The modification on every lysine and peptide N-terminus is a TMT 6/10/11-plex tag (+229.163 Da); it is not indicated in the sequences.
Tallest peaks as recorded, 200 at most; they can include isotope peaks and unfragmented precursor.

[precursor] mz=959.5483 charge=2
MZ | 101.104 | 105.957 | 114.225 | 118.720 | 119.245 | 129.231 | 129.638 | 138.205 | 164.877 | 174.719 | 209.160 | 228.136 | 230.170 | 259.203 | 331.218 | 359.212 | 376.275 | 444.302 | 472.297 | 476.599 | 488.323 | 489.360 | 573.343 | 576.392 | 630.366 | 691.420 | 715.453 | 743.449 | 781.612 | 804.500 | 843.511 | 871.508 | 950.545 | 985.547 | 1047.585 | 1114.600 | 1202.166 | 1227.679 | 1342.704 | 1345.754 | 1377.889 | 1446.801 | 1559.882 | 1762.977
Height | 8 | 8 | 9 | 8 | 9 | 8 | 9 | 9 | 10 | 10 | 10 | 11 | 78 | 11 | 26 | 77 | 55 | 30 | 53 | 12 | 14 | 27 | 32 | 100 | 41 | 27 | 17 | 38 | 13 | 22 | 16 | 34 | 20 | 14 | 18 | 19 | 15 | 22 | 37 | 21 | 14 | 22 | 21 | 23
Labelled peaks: {"576.392": "y_3", "230.170": "cleaved tag", "359.212": "b_1", "376.275": "y_1", "472.297": "b_2", "630.366": "b_4", "743.449": "b_5", "1342.704": "b_10", "871.508": "b_6", "573.343": "b_3", "444.302": "a_2", "691.420": "y_4", "489.360": "y_2", "331.218": "a_1", "1227.679": "b_9", "1446.801": "y_11", "804.500": "y_5", "1345.754": "y_10", "1559.882": "y_12", "950.545": "precursor-H2O²⁺", "1114.600": "b_8", "1047.585": "y_7", "715.453": "a_5", "843.511": "a_6", "985.547": "b_7"}
Top hit: EITGLQNELDSLK
Probability correct: 0.99
Elemental formula: C78[13C]8H146N18[15N]2O28
Matched intensity: 81%
Precursor neutral mass: 1917.082 Da

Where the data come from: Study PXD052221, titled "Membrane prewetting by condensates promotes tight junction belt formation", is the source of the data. This one is from Canis lupus familiaris. Conditions of this sample: strain: MDCK-II. The proteins underwent trypsin digestion. Measurements were performed with Orbitrap Fusion Lumos as the instrument.